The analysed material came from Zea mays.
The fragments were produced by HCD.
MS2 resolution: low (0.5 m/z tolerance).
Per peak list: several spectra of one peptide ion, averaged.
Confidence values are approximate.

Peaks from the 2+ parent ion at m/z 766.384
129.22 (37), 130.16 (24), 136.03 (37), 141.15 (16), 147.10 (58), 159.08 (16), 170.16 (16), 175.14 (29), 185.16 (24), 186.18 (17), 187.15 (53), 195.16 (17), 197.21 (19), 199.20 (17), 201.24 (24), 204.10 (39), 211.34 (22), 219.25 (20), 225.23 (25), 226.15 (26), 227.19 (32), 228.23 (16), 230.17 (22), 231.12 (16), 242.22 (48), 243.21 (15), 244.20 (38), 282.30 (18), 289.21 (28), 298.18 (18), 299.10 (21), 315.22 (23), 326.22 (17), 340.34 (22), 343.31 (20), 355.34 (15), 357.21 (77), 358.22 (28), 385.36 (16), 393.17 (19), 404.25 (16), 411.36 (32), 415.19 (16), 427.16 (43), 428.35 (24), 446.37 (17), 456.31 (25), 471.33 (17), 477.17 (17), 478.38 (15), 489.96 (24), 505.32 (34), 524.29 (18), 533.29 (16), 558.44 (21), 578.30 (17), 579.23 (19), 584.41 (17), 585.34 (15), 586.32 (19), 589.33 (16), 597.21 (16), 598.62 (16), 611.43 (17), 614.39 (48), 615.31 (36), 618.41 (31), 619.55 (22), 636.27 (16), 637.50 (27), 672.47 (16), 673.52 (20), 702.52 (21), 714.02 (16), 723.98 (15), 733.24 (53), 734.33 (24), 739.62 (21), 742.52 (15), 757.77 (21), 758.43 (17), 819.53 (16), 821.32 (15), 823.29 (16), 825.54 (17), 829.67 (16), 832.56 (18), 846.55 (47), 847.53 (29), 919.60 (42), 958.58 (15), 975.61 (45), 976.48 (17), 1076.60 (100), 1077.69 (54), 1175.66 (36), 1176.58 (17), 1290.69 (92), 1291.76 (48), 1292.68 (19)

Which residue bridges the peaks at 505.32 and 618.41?
The gap amounts to 113.09; the matching residue is leucine or isoleucine (L/I) at residue mass 113.08.

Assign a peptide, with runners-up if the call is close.
  LQDVTELDLSENR [0.99]

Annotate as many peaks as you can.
{"1076.60": "y9", "1290.69": "y11", "357.21": "b3", "1077.69": "y9 isotope", "733.24": "y6", "1291.76": "y11 isotope", "242.22": "b2", "846.55": "y7", "975.61": "y8", "1175.66": "y10", "505.32": "y4", "618.41": "y5", "175.14": "y1", "847.53": "y7 isotope", "289.21": "y2", "225.23": "b2-NH3", "456.31": "b4", "734.33": "y6 isotope", "976.48": "y8 isotope", "1176.58": "y10 isotope"}

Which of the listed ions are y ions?
y1, y2, y4, y5, y6, y7, y8, y9, y10 and y11.

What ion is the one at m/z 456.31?
mz=456.31; ion=b4; description=the first 4 residues (LQDV), charge 1+

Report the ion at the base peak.
The peak at m/z 1076.60 is the ion y9, which here means the last 9 residues (TELDLSENR), charge 1+.

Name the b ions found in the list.
b2, b3 and b4.